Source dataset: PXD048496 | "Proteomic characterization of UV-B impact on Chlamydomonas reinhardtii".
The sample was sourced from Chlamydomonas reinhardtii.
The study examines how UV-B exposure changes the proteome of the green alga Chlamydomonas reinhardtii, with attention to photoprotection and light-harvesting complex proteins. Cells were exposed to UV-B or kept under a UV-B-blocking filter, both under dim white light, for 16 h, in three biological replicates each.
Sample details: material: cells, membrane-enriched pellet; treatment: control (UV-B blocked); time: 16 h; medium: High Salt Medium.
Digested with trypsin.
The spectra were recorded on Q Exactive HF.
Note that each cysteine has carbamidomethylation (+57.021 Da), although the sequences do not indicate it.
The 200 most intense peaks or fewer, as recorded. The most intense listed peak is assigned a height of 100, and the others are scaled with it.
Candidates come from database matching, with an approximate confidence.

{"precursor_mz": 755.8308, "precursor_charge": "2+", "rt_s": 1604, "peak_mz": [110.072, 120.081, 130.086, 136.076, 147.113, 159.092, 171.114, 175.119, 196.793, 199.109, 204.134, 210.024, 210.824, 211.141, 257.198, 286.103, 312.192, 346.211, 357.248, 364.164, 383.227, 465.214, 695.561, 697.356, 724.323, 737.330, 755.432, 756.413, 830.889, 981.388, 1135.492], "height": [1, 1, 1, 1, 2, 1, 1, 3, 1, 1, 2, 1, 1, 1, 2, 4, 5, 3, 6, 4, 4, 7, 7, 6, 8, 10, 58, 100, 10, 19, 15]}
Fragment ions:
130.086,y1-NH3
147.113,y1
171.114,a2
199.109,b2
204.134,y2
312.192,b3
364.164,y3
383.227,b4
465.214,y4
737.330,y7
981.388,y9
Match: (fo)-GILAM(ox)DESNATCGK (0.85); or something unlisted (0.15)
Mods: formylation on the N-terminus and oxidation on M5; Molecular formula: C59H99N17O25S2; Precursor mass error: +2.1 ppm; Matched intensity: 20%; Bond coverage: 9 of 13; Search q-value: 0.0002; Protein match: Fructose-bisphosphate aldolase 1, chloroplastic (ALDCHL, Q42690); Residues: 47-60; Organism: Chlamydomonas reinhardtii; Measured neutral mass: 1509.647 Da